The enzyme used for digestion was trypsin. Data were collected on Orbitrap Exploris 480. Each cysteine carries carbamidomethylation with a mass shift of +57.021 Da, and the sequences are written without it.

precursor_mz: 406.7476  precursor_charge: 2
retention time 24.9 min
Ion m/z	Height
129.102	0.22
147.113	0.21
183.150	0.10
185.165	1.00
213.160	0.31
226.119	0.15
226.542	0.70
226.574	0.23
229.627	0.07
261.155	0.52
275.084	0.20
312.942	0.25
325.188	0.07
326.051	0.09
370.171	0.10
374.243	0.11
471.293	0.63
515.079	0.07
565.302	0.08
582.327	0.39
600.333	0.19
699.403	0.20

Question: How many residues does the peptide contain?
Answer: 7 amino acid residues.

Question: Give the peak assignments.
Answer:
ion	m/z
y(1) +K	147.113
y(2) +N	261.155
y(3) +L	374.243
y(4) +P	471.293
y(5) +E	600.333
y(6) +V	699.403
b(2) +IV	213.160
y(1)-H2O	129.102
y(5)-H2O	582.327
a(2)	185.165
internal PLN	325.188

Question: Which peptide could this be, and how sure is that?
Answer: IVEPLNK
Confidence: very strong, 99%
Other candidates: none